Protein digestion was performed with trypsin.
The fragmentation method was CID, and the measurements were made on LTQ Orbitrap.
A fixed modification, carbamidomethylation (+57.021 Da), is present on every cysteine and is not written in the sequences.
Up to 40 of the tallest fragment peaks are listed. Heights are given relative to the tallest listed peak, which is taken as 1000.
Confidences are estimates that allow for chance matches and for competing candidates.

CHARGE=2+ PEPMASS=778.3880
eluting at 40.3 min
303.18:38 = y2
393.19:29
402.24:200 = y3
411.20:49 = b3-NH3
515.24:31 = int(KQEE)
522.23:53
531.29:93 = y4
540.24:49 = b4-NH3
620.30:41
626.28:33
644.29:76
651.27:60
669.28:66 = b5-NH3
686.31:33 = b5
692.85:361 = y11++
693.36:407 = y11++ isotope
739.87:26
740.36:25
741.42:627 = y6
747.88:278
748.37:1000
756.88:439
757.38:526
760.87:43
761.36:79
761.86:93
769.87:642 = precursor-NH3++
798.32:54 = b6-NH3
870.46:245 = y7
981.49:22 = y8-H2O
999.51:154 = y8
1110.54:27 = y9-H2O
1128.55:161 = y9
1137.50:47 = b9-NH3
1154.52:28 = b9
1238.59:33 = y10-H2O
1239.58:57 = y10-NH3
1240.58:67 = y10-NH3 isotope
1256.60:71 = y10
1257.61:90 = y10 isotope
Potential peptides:
1) (+43.01)-QKQEEEPLEVQR, fair
Measured neutral mass: 1554.761 Da